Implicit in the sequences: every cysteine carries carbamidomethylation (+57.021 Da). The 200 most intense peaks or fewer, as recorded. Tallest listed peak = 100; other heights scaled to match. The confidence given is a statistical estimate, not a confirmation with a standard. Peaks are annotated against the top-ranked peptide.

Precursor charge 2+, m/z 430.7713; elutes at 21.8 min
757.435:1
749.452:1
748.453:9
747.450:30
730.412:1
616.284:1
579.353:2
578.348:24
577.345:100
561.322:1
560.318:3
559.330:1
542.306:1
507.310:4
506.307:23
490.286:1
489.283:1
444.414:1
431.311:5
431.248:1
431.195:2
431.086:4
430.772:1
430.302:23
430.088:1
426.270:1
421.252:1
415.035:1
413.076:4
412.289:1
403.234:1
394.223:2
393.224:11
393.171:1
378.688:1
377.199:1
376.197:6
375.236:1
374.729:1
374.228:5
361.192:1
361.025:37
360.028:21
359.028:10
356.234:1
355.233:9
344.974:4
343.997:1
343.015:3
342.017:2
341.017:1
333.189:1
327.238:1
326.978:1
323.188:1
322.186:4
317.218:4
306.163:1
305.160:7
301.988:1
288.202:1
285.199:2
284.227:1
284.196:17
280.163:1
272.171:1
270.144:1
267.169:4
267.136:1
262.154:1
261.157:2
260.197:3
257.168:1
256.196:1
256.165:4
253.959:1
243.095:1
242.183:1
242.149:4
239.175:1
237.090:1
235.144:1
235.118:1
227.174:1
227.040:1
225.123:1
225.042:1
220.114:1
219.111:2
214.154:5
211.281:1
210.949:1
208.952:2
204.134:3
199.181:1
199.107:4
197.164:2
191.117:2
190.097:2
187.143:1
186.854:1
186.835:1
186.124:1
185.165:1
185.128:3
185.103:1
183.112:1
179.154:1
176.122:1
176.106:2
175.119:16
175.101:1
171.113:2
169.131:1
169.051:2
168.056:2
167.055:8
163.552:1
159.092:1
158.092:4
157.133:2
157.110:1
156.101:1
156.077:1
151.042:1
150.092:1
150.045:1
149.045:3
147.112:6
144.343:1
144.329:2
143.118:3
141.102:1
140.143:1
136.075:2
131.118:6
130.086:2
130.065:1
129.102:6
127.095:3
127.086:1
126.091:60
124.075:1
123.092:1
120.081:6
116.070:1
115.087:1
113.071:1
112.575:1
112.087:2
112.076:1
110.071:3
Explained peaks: imm(R-NH3) (112.087), imm(F) (120.081), imm(K(ac)-NH3) (126.091), imm(K(ac)-NH3) iso1 (127.095), imm(K(ac)) (143.118), y1-H2O (157.110), int. AL-CO (157.133), y1-NH3 (158.092), y1 (175.119), y1 iso1 (176.122), int. AL (185.128), int. AF-CO (191.117), int. K(ac)A-CO (214.154), int. AF (219.111), int. AF iso1 (220.114), int. K(ac)A (242.149), int. ALA (256.165), int. ALA iso1 (257.168), b2-NH3 (267.169), b2 (284.196), b2 iso1 (285.199), y2-NH3 (305.160), y2-NH3 iso1 (306.163), y2 (322.186), y2 iso1 (323.188), a3 (327.238), b3 (355.233), b3 iso1 (356.234), y6++ (374.228), y6++ iso1 (374.729), y3-NH3 (376.197), y3-NH3 iso1 (377.199), y3 (393.224), y3 iso1 (394.223), int. ALAF (403.234), int. K(ac)ALA (426.270), precursor++ (430.772), y4-NH3 (489.283), y4-NH3 iso1 (490.286), y4 (506.307), y4 iso1 (507.310), y5-NH3 (560.318), y5-NH3 iso1 (561.322), y5 (577.345), y5 iso1 (578.348), y5 iso2 (579.353), y6 (747.450), y6 iso1 (748.453), y6 iso2 (749.452)
Interpretation: LK(ac)ALAFR - near certain, 99%
Mods: acetylation on K2 | Chemical formula: C41H69N11O9 | Monoisotopic mass: 859.5280 Da | Peptide ends: one end was not made by the enzyme

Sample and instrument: The sample analysed here came from Streptomyces coelicolor. Recorded for this sample: strain: M145; material: mycelium cells; medium: TSB with 50 mM glucose; time: log phase, 2 days. Enzyme: trypsin. Which instrument and fragmentation? Q Exactive HF-X and HCD.